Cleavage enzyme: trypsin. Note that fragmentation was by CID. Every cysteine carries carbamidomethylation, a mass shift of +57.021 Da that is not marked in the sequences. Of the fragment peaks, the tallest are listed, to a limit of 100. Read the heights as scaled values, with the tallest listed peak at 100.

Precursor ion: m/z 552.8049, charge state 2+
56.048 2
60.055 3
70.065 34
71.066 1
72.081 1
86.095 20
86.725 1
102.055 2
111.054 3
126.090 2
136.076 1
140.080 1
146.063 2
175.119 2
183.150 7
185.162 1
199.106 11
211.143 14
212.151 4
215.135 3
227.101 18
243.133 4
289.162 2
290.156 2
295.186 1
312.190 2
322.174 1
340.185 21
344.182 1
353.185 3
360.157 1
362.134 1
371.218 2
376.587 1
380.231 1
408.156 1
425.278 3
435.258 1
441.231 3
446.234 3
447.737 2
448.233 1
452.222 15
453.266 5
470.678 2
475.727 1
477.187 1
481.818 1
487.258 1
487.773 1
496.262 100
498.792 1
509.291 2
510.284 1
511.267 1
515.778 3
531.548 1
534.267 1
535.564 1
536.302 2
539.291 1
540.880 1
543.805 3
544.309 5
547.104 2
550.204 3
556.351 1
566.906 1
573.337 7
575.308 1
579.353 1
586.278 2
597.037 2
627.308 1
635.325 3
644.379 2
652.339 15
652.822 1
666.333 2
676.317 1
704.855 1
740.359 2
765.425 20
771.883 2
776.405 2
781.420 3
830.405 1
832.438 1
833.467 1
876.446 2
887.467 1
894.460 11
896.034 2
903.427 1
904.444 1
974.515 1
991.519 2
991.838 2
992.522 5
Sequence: LPELTVYNR [firm, 99%]
Modified residues: none
Calculated monoisotopic mass: 1103.5975 Da
Error: -2.0 ppm
Bond coverage: 7 of 8
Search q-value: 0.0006
Measured neutral mass: 1103.595 Da
Assigned peaks: 175.12 [y(1) +R], 289.16 [y(2) +N], 452.22 [y(3) +Y], 652.34 [y(5) +TV], 765.43 [y(6) +L], 894.46 [y(7) +E], 447.74 [y(7)²⁺], 991.52 [y(8) +P], 496.26 [y(8)²⁺], 211.14 [b(2) +LP], 340.19 [b(3) +E], 453.27 [b(4) +L], 534.27 [y(4)-NH3], 876.45 [y(7)-H2O], 487.26 [y(8)-H2O²⁺], 322.17 [b(3)-H2O], 435.26 [b(4)-H2O], 536.30 [b(5)-H2O], 183.15 [a(2)], 312.19 [a(3)], 425.28 [a(4)], 543.81 [precursor-H2O²⁺], 199.11 [internal PE-CO], 227.10 [internal PE], 243.13 [internal EL], 344.18 [internal ELT], 441.23 [internal PELT], 70.07 [imm(P)], 72.08 [imm(V)], 86.10 [imm(L/I)], 102.06 [imm(E)], 136.08 [imm(Y)]